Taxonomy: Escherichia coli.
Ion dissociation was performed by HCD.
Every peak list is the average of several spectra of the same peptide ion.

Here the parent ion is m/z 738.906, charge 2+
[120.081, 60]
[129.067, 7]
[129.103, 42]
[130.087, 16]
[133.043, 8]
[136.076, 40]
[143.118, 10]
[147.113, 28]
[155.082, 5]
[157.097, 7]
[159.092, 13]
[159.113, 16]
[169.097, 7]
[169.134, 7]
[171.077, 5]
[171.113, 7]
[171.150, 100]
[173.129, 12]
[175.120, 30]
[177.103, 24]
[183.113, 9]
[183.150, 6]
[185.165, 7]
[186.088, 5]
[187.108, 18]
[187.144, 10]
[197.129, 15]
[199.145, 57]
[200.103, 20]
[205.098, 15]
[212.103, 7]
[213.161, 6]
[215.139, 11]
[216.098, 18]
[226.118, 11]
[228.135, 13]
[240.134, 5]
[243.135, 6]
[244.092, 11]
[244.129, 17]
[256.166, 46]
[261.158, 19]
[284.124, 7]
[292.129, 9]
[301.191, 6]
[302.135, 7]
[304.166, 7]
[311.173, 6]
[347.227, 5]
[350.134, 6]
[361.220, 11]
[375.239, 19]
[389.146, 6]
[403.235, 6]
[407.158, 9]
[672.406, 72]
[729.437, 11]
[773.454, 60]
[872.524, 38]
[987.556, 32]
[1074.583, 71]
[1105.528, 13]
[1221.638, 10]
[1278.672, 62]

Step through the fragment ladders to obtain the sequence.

The precursor's neutral mass is 1475.797 Da, given m/z 738.906 and charge 2+.

The y-ion series, read from the C-terminus, with a start of 19.018 (water plus a proton):
y1 175.120: +156.102 = R
y3 361.220: +186.100 = a gap, perhaps S + V
y? 672.406: +311.186 = a gap of unknown composition
y? 773.454: +101.048 = T
y? 872.524: +99.070 = V
y? 987.556: +115.032 = D
y? 1074.583: +87.027 = S
y? 1278.672: +204.089 = a gap, perhaps F + G
Subtracting the last y ion from MH+: 198.13 = possibly V + V

b ladder (N-terminus first), start = proton (1.007):
b2 199.145: +198.138 = possibly V + V
b3 256.166: +57.021 = G
b4 403.235: +147.069 = F

These steps get as far as [198.138 Da]GFSDVT[311.186 Da][186.100 Da]R, leaving the gaps open.

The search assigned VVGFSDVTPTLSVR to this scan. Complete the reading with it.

198.138 Da is VV, whose residues add up to 198.137.
311.186 Da is PTL, whose residues add up to 311.185.
186.100 Da is SV, whose residues add up to 186.100.
Its calculated mass is 1475.798 Da, and the precursor gives 1475.797.

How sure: firm
Fragment assignments: 120.08 imm F, 129.10 VG-CO internal, 157.10 VG internal, 159.11 SV-CO internal, 169.10 SV-H2O internal, 171.15 a2, 175.12 y1, 177.10 GF-CO internal, 187.11 SV internal, 187.14 TL-CO internal, 197.13 TL-H2O internal, 199.15 b2, 205.10 GF internal, 215.14 TL internal, 256.17 b3, 284.12 SDV-H2O internal, 292.13 GFS internal, 302.14 SDV internal, 304.17 VGF internal, 350.13 FSD internal, 361.22 y3, 375.24 a4, 403.24 b4, 407.16 GFSD internal, 672.41 y6, 773.45 y7, 872.52 y8, 987.56 y9, 1074.58 y10, 1278.67 y12